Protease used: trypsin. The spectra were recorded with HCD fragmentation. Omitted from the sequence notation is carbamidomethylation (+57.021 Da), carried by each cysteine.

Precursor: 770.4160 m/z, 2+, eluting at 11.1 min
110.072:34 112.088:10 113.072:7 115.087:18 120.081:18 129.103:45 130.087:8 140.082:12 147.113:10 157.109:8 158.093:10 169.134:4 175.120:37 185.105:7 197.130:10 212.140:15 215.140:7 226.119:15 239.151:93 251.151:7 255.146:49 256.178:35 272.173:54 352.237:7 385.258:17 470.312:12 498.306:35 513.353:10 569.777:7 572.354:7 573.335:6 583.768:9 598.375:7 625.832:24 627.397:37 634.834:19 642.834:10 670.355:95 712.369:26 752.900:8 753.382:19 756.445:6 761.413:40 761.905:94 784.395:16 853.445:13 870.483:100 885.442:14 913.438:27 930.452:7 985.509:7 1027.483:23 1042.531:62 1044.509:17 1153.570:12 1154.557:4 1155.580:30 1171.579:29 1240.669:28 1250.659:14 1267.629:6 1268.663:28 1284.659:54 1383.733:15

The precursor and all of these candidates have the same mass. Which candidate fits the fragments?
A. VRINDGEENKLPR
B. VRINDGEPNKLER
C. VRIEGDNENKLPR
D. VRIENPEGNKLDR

C; VRIEGDNENKLPR. Matches (b and y ions) = 16 for A, 7 for B, 21 for C and 7 for D.

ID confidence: firm
Assignments:
y1 175.120
y2 272.173
y3 385.258
y4 513.353
y5 627.397
y6 756.445
y7 870.483
y8 985.509
y9 1042.531
y10 1171.579
y11 1284.659
y11^2 642.834
b2 256.178
b4 498.306
b6 670.355
b7 784.395
b8 913.438
b9 1027.483
b10 1155.580
b11 1268.663
b11^2 634.834
y1-H2O 157.109
y1-NH3 158.093
y2-NH3 255.146
y10-H2O 1153.570
y10-NH3 1154.557
y11-NH3 1267.629
y12-NH3^2 712.369
b2-NH3 239.151
b3-NH3 352.237
b10-NH3^2 569.777
b11-H2O 1250.659
b11-H2O^2 625.832
a4 470.312
a8 885.442
a11 1240.669
parent-H2O^2 761.413
parent-NH3^2 761.905
R-NH3 immonium 112.088